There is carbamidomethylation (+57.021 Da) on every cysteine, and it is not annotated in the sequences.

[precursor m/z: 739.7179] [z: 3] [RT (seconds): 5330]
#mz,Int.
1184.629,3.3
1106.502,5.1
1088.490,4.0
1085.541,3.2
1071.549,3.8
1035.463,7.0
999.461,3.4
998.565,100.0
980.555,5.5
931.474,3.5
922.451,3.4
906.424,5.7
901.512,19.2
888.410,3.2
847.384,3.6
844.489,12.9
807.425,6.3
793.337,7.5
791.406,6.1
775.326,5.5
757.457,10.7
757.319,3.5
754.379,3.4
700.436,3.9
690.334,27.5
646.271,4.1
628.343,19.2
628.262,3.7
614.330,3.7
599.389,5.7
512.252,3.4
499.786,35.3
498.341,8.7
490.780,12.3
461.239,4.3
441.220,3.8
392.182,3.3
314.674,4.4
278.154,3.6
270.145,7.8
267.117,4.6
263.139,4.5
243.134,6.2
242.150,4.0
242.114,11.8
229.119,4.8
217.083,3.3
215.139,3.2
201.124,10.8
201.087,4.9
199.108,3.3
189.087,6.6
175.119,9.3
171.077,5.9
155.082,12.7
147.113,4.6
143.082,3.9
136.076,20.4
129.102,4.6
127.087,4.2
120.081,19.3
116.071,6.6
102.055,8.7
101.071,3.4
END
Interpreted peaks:
- y1, 175.12
- y4, 498.34
- y5, 599.39
- y6, 700.44
- y7, 757.46
- y8, 844.49
- y9, 901.51
- y10, 998.57
- y10^2, 499.79
- b2, 189.09
- b7, 646.27
- b8, 793.34
- b9, 906.42
- b10, 1035.46
- b11, 1106.50
- y10-H2O, 980.56
- y10-H2O^2, 490.78
- b2-H2O, 171.08
- b3-H2O, 242.11
- b7-H2O, 628.26
- b8-H2O, 775.33
- b9-H2O, 888.41
- b11-H2O, 1088.49
- internal PG-CO, 127.09
- internal PG, 155.08
- internal TP, 199.11
- internal AE, 201.09
- internal IQ(deam)-CO, 215.14
- internal IQ(deam), 243.13
- internal EAFI, 461.24
- Imm-E, 102.06
- Imm-F, 120.08
Interpretation: STAEGEAFIQ(deam)ALPGSGTTPLLR
Match confidence: 0.99
Monoisotopic mass: 2216.1325 Da; Intensity explained: 65%; From protein: Periplakin (PPL, O60437); Precursor neutral mass: 2216.132 Da; Residues whose order the peaks leave open: S1-T2, A3-A7, P19-L21

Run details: Sample source (organism): Homo sapiens. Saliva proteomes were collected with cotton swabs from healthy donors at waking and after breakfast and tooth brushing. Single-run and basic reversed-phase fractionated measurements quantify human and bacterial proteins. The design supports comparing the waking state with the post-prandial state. Enzymatic digestion was performed using trypsin. Fragmentation = HCD.